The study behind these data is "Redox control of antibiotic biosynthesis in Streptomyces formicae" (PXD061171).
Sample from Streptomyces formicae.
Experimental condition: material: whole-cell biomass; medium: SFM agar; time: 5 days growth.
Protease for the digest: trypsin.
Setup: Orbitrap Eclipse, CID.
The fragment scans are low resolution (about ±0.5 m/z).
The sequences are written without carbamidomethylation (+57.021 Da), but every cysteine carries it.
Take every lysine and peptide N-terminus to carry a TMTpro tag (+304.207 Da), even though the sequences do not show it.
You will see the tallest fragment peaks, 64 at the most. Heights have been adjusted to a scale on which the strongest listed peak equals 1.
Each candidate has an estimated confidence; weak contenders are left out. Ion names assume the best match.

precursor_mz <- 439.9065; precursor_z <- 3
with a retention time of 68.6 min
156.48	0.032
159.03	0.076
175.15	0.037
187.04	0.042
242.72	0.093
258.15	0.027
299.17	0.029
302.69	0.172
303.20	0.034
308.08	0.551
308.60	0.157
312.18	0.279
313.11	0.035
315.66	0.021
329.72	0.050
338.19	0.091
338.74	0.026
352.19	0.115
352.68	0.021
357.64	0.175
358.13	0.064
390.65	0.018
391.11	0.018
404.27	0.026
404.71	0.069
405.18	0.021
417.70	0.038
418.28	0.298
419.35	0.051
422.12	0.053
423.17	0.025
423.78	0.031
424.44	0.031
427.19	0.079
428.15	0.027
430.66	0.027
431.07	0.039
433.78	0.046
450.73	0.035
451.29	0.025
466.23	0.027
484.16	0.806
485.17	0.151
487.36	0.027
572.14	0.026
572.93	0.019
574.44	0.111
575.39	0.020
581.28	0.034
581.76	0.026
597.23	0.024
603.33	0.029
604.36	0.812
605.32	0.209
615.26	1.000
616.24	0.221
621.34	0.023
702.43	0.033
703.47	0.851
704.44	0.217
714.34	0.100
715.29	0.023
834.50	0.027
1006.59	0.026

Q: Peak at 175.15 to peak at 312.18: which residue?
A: A gap of 137.03 fits histidine (H), residue mass 137.06.

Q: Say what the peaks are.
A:
mz,ion
615.26,y5
703.47,b3
604.36,b2
484.16,y4
308.08,y5^2+
418.28,b1
312.18,y2
616.24,y5 13C
704.44,b3 13C
605.32,b2 13C
357.64,y6^2+
302.69,b2^2+
485.17,y4 13C
352.19,b3^2+
714.34,y6
242.72,y4^2+
427.19,y3
159.03,imm W
419.35,b1 13C
417.70,b4^2+
175.15,y1
450.73,y7^2+
834.50,b4
428.15,y3 13C
466.23,y4-H2O
1006.59,b6
597.23,y5-H2O
715.29,y6 13C

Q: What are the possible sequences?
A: IWVMGDHR
Probability correct: 0.99
Close rivals: nothing close